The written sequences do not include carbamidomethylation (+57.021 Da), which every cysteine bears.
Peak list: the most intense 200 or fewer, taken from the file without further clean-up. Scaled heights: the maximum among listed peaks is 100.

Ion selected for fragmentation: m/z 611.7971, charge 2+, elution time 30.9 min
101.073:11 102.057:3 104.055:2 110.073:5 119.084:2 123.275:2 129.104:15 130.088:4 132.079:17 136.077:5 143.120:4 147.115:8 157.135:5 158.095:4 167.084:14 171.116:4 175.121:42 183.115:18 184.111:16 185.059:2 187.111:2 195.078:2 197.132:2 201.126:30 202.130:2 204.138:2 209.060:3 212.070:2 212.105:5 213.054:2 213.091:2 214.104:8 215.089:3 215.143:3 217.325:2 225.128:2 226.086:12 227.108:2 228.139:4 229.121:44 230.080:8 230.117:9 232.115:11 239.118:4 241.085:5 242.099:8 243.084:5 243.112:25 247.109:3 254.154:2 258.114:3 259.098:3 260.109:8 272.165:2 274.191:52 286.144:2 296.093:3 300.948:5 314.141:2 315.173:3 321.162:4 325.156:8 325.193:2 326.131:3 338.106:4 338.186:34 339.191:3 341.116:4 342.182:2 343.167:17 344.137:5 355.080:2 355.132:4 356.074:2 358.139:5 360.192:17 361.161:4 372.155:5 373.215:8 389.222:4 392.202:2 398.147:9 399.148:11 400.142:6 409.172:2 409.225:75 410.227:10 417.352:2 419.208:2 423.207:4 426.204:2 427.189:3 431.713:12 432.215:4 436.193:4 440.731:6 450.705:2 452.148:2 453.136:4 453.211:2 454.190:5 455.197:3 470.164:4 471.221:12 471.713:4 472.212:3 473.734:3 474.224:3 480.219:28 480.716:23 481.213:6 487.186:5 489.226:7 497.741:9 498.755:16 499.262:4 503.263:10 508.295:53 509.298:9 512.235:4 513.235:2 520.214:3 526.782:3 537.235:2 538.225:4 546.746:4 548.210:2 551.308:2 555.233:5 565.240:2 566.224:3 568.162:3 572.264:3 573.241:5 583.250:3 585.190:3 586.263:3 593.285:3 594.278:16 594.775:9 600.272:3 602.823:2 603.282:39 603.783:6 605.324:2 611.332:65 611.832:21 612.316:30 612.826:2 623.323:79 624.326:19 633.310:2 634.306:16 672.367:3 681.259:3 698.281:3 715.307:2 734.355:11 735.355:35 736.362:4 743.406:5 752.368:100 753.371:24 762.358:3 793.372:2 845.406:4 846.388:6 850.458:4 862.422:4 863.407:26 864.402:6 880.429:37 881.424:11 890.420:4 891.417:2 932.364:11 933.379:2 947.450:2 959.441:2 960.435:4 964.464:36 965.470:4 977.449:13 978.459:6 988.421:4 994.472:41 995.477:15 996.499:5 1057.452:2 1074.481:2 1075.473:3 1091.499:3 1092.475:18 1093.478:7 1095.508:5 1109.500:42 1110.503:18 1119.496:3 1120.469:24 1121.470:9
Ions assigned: 752.368 y6 | 623.323 y5 | 409.225 y3 | 508.295 y4 | 229.121 b2 | 175.121 y1 | 1109.500 y9 | 994.472 y8 | 603.282 parent-NH3(2+) | 880.429 y7 | 338.186 y2 | 201.126 a2 | 863.407 y7-NH3 | 243.112 NQ internal | 753.371 y6 M+1 | 624.326 y5 M+1 | 1110.503 y9 M+1 | 1092.475 y9-NH3 | 343.167 b3 | 995.477 y8 M+1 | 977.449 y8-NH3 | 431.713 y7-H2O(2+) | 881.424 y7 M+1 | 734.355 y6-H2O | 101.073 imm Q | 410.227 y3 M+1 | 230.117 QE-CO internal | 509.298 y4 M+1 | 497.741 y8(2+) | 230.080 DN internal | 325.156 b3-H2O | 1093.478 y9-NH3 M+1 | 489.226 y8-NH3(2+) | 978.459 y8-NH3 M+1 | 603.783 parent-NH3(2+) M+1 | 358.139 DNQ internal | 372.155 NQE internal | 487.186 DNQE internal | 136.077 imm Y | 158.095 y1-NH3 | 432.215 y7-H2O(2+) M+1 | 143.120 VA-CO internal | 862.422 y7-H2O | 171.116 VA internal | 321.162 y2-NH3 | 546.746 y9-NH3(2+) | 583.250 b5-NH3 | 258.114 QE internal | 600.272 b5 | 102.057 imm E | 339.191 y2 M+1 | 472.212 QEDV internal | 1091.499 y9-H2O | 315.173 a3 | 392.202 y3-NH3 | 202.130 a2 M+1 | 286.144 DVA internal | 453.211 b4-H2O
Peptide call: LDNQEDVAYR [0.99]
Calculated monoisotopic mass: 1221.5626 Da; Share of listed intensity explained: 51%; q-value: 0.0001; Source protein: Glutathione biosynthesis bifunctional protein GshAB (gshAB, A0AAW9KDN7); Protein's organism: Carnobacterium maltaromaticum
Probably mixed in: QMTQTMNDVR (2+), giving 260.109 b2 | 274.191 y2 | 361.161 b3 | 389.222 y3 | 503.263 y4 | 634.306 y5 | 735.355 y6 | 964.464 y8 | 1095.508 y9

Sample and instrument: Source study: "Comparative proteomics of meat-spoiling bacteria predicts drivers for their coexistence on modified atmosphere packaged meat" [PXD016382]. Sample conditions: material: bacterial cells; medium: meat simulation medium; time: exponential growth phase. The proteins underwent trypsin digestion. The mass spectrometer used was Q Exactive HF-X, with HCD as the fragmentation method.